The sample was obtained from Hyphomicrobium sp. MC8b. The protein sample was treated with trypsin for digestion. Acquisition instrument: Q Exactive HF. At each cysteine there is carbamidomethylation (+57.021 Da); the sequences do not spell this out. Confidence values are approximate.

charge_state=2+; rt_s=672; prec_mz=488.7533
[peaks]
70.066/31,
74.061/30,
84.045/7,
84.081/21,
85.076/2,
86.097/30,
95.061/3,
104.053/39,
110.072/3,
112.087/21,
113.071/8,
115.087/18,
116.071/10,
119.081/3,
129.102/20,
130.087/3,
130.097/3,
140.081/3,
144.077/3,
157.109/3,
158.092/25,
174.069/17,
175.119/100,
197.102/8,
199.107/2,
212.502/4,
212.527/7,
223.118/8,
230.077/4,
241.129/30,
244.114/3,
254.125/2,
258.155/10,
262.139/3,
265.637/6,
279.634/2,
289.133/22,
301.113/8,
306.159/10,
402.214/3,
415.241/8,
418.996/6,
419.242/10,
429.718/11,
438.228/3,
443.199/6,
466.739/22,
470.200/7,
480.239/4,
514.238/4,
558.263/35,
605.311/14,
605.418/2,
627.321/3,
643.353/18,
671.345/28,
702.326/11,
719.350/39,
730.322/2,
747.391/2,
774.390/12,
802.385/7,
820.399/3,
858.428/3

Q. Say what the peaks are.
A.
175.119	y1 +R
306.159	y2 +M
419.242	y3 +L
605.311	y5 +DA
719.350	y6 +N
438.228	y7^2+ +R
258.155	b2 +TR
244.114	b4^2+ +ND
558.263	b5 +A
279.634	b5^2+
671.345	b6 +L
802.385	b7 +M
157.109	y1-H2O
158.092	y1-NH3
289.133	y2-NH3
402.214	y3-NH3
702.326	y6-NH3
858.428	y7-NH3
429.718	y7-NH3^2+
241.129	b2-NH3
470.200	b4-NH3
74.061	a1
643.353	a6
774.390	a7
480.239	precursor-NH3^2+
230.077	int ND
301.113	int NDA
86.097	immonium L/I
104.053	immonium M
112.087	immonium R-NH3

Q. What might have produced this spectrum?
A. TRNDALMR 99%

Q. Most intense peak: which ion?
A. At m/z 175.119 the ion is y1, which denotes the last residue (R), charge 1+.